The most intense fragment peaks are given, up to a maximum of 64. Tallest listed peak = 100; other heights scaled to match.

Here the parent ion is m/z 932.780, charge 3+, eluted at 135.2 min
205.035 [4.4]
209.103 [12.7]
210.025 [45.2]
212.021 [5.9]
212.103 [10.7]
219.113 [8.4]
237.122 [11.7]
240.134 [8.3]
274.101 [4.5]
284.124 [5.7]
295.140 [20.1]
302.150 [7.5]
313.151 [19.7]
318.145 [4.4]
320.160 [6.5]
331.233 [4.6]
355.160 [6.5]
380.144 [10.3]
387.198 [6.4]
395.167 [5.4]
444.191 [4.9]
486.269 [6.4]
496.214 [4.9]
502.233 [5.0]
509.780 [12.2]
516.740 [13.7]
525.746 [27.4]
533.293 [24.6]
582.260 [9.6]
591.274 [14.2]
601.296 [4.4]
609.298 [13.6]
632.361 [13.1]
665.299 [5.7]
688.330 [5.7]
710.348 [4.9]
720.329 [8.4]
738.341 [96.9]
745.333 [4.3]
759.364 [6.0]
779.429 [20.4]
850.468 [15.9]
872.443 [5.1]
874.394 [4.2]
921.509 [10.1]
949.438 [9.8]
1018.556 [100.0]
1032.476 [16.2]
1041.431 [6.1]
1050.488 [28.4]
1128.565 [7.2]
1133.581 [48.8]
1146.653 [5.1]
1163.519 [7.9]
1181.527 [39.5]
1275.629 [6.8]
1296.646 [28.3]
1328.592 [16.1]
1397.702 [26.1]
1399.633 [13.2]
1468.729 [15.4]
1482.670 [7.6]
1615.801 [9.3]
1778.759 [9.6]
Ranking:
1. HAGETLEPNTMFATYDPAAFVSDAIK | near certain, 99%
PTMs: none
Elemental formula: C125H186N30O41S
Theoretical neutral mass: 2795.3112 Da
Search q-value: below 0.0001
From protein: Uncharacterized protein (LtaPh_1301300, A0A640KC34)
Protein positions: 195-220
Species: Leishmania tarentolae
Precursor neutral mass: 2795.318 Da
Peak annotations:
m/z 209.103: b2
m/z 212.103: PN internal
m/z 219.113: FA internal
m/z 240.134: PAA internal
m/z 274.101: SDA internal
m/z 284.124: DPA internal
m/z 295.140: PNT-H2O internal
m/z 302.150: FAT-H2O internal
m/z 313.151: PNT internal
m/z 320.160: FAT internal
m/z 331.233: y3
m/z 355.160: DPAA internal
m/z 380.144: TYD internal
m/z 395.167: b4
m/z 444.191: PNTM internal
m/z 486.269: PAAFV internal
m/z 496.214: b5
m/z 509.780: y10^2
m/z 516.740: b10-H2O^2
m/z 525.746: b10^2
m/z 533.293: y5
m/z 582.260: b11-H2O^2
m/z 609.298: b6
m/z 632.361: y6
m/z 710.348: a7
m/z 720.329: b7-H2O
m/z 738.341: b7
m/z 779.429: y7
m/z 850.468: y8
m/z 921.509: y9
m/z 949.438: b9
m/z 1018.556: y10
m/z 1032.476: b10-H2O
m/z 1050.488: b10
m/z 1133.581: y11
m/z 1163.519: b11-H2O
m/z 1181.527: b11
m/z 1296.646: y12
m/z 1328.592: b12
m/z 1397.702: y13
m/z 1399.633: b13
m/z 1468.729: y14
m/z 1482.670: b14-H2O
m/z 1615.801: y15
m/z 1778.759: b16

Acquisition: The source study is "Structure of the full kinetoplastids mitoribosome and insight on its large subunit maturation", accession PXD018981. Species listed for the study: Leishmania tarentolae and Trypanosoma cruzi cruzi. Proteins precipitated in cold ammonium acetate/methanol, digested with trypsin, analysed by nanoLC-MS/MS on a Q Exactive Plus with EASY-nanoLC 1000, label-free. The enzyme used for digestion was trypsin. Fragmentation: HCD.